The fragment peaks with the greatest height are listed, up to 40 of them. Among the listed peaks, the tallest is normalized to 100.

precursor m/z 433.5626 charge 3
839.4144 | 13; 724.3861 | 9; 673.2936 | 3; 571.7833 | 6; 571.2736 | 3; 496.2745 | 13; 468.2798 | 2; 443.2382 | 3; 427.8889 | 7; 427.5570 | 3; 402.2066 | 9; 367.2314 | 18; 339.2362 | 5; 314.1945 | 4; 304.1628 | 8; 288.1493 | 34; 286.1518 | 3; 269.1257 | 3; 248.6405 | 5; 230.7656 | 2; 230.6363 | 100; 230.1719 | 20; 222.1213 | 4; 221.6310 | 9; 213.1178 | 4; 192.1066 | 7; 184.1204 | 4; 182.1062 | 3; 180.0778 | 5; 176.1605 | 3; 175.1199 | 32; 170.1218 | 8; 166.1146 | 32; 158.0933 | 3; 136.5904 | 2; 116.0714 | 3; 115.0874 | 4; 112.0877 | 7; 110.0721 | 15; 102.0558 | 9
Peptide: [+229.1629]-HELDDERR
ID confidence: 0.99
Formula: C50[13C]4H88N17[15N]O19
Share of listed intensity explained: 85%
Bonds covered: 6 of 7
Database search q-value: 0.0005
Observed mass: 1297.666 Da
Order taken from the database: L3-D4
Fragment matches: 102.0558 immonium E | 110.0721 immonium H | 112.0877 immonium R-17 | 158.0933 y1-17 | 166.1146 y2(2+) | 175.1199 y1 | 184.1204 b1(2+) | 221.6310 y3-18(2+) | 222.1213 y3-17(2+) | 230.1719 cleaved tag | 230.6363 y3(2+) | 248.6405 b2(2+) | 286.1518 int ER | 288.1493 y4(2+) | 314.1945 y2-17 | 339.2362 a1 | 367.2314 b1 | 402.2066 y6(2+) | 427.5570 parent-18(3+) | 427.8889 parent-17(3+) | 443.2382 y3-17 | 468.2798 a2 | 496.2745 b2 | 673.2936 y5-17 | 724.3861 b4 | 839.4144 b5

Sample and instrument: TMT-labelled peptides; LC-MS/MS with Top10 HCD, isolation window 2, stepped collision energy 45, 60 min gradient. Peptides were generated by digestion with trypsin. The data were collected using HCD fragmentation.